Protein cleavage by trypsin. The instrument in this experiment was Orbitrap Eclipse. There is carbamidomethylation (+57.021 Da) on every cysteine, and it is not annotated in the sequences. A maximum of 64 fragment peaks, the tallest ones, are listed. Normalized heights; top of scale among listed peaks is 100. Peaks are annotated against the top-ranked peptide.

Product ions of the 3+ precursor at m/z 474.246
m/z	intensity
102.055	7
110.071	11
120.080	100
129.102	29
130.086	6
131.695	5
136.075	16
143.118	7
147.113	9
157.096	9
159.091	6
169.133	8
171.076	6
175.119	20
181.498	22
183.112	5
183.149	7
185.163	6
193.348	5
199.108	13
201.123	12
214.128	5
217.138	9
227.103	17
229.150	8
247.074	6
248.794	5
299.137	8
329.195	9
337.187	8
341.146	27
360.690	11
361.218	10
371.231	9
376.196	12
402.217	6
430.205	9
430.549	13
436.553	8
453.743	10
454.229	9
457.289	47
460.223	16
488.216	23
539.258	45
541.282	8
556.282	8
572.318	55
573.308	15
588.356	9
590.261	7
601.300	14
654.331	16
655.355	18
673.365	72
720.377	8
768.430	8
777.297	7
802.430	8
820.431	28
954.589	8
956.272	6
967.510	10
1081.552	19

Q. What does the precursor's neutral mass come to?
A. 1419.716 Da = 3 × (m/z − 1.00728).

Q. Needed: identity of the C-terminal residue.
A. K (lysine).

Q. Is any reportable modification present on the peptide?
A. No modification to report.

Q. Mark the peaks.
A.
102.055	imm E
120.080	imm F
129.102	y1-H2O
130.086	y1-NH3
147.113	y1
183.149	a2
199.108	PE-CO internal
227.103	PE internal
229.150	y4++
337.187	y6++
341.146	PEN internal
430.205	TDGR internal
436.553	y11+++
454.229	b4
457.289	y4
488.216	PENF internal
541.282	y9++
572.318	y5
573.308	a5
601.300	b5
654.331	y11++
655.355	y6-H2O
673.365	y6
802.430	y7-H2O
820.431	y7
967.510	y8
1081.552	y9

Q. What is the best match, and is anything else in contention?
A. LPENFFTDGRPK [99%]